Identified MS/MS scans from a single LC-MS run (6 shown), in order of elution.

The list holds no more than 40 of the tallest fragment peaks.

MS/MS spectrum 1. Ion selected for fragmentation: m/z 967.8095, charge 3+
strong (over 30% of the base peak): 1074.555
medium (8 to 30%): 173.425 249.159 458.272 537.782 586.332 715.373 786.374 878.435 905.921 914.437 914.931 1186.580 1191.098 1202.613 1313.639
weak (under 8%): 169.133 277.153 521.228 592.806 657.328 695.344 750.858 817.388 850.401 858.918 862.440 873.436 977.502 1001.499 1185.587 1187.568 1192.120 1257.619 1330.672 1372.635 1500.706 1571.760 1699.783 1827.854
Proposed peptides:
1. IYEDPVRQGQADQAQQPVYEQPVSR | 99%
Annotation: 1074.56 (y9); 458.27 (y4); 878.44 (y7); 914.93 (b16++ iso1); 537.78 (y9++); 1202.61 (y10); 786.37 (b14++); 249.16 (a2); 715.37 (y6); 914.44 (b16++); 586.33 (y5); 1191.10 (y21++); 905.92 (b16-NH3++); 1186.58 (b10); 1313.64 (y11-NH3); 977.50 (y8); 277.15 (b2); 592.81 (y10-H2O++); 850.40 (b15++); 521.23 (b4); 1372.64 (b12); 1330.67 (y11); 1185.59 (y10-NH3); 1500.71 (b13); 1257.62 (b11); 750.86 (b13++); 1001.50 (b8); 873.44 (b7); 1571.76 (b14); 657.33 (y11-NH3++); 1699.78 (b15); 1827.85 (b16)

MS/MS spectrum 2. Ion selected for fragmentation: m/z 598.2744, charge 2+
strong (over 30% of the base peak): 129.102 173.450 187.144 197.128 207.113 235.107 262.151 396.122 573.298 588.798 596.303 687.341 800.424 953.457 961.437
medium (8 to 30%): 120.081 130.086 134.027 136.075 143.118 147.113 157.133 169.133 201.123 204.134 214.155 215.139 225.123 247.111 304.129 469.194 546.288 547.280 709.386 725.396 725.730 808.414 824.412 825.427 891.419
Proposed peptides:
1. SFC[+58.0055]INPVDSR | 90%
Annotation: 573.30 (y5); 207.11 (a2); 687.34 (y6); 961.44 (y8); 396.12 (b3); 235.11 (b2); 800.42 (y7); 262.15 (y2); 197.13 (PV internal); 120.08 (immonium F); 169.13 (PV-CO internal)
Probable second peptide in the scan: QLEDITNSFK (2+), giving 147.11 (y1); 596.30 (y5); 709.39 (y6); 824.41 (y7); 953.46 (y8)

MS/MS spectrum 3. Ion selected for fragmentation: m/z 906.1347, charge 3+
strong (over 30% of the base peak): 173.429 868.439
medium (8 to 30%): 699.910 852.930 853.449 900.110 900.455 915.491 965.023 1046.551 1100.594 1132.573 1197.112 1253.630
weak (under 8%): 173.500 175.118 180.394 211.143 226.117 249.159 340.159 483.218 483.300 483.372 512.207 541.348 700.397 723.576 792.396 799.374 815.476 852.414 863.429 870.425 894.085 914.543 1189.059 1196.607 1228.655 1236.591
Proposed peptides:
1. LPNQGDYVTTNDGLKGEVQSVNVLR | 90%
Annotation: 868.44 (y24+++); 1132.57 (y21++); 900.46 (prec-NH3+++); 1100.59 (y10); 915.49 (y17++); 1253.63 (y23++); 699.91 (y13++); 1046.55 (y19++); 1197.11 (y22++ iso1); 965.02 (y18++); 815.48 (y7); 483.30 (y4-H2O); 914.54 (y8); 1196.61 (y22++); 340.16 (PNQ internal); 512.21 (PNQGD internal); 211.14 (b2); 175.12 (y1)

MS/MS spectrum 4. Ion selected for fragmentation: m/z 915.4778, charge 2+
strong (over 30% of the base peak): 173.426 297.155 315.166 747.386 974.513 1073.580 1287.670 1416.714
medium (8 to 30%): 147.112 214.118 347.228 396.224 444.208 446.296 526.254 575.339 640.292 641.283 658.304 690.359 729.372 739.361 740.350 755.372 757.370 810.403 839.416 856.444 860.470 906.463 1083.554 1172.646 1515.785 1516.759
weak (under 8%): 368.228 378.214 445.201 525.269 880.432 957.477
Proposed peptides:
1. VNTVEDVVNIGDEVTVK | 99%
Annotation: 1073.58 (y10); 974.51 (y9); 747.39 (y7); 1416.71 (y13); 315.17 (b3); 1287.67 (y12); 297.16 (b3-H2O); 860.47 (y8); 396.22 (b4-H2O); 214.12 (b2); 640.29 (b6-H2O); 347.23 (y3); 1172.65 (y11); 658.30 (b6); 739.36 (b7-H2O); 740.35 (b7-NH3); 757.37 (b7); 575.34 (y5); 1515.79 (y14); 839.42 (b8-NH3); 906.46 (prec-H2O++); 147.11 (y1); 526.25 (b5-NH3); 690.36 (y6); 729.37 (y7-H2O); 446.30 (y4); 444.21 (NTVE internal); 856.44 (b8); 957.48 (y9-NH3); 525.27 (b5-H2O)

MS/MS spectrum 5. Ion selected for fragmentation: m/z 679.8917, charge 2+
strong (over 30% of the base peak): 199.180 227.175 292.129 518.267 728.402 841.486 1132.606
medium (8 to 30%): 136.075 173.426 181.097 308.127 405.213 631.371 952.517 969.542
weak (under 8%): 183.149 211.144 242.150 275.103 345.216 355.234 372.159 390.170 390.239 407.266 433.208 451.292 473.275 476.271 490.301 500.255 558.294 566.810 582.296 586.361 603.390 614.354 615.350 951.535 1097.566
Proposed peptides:
1. LIYQLPIPLC[+58.0055]K | 90%
Annotation: 728.40 (y6); 518.27 (y4); 199.18 (a2); 292.13 (YQ internal); 841.49 (y7); 1132.61 (y9); 227.18 (b2); 136.08 (immonium Y); 405.21 (IYQ internal); 308.13 (y2); 952.52 (y8-NH3); 969.54 (y8); 390.24 (b3); 372.16 (PLC[+58.0055] internal); 211.14 (LP internal); 500.26 (y4-H2O); 582.30 (PIPLC[+58.0055] internal); 242.15 (QL internal); 566.81 (y9++); 614.35 (b5-NH3); 183.15 (LP-CO internal); 558.29 (y9-NH3++)

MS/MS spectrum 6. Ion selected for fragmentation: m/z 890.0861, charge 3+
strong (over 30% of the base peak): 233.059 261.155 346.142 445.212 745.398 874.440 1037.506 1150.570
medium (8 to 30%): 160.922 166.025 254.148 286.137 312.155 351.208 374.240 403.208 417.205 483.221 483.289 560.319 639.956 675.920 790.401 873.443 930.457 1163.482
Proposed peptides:
1. AC[+58.0055]LVEGDLSDTIDQLYEGQWINK | 90%
Annotation: 1037.51 (y8); 261.16 (y2); 874.44 (y7); 745.40 (y6); 233.06 (b2); 346.14 (b3); 445.21 (b4); 374.24 (y3); 560.32 (y4)

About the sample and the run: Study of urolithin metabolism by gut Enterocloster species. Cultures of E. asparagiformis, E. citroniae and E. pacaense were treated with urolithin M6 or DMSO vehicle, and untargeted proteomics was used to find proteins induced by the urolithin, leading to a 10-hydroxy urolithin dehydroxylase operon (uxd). Experimental condition: material: cell lysate; treatment: vehicle (DMSO); time: 4 h. Proteins were digested with trypsin. The experiment used Orbitrap Fusion as its mass spectrometer.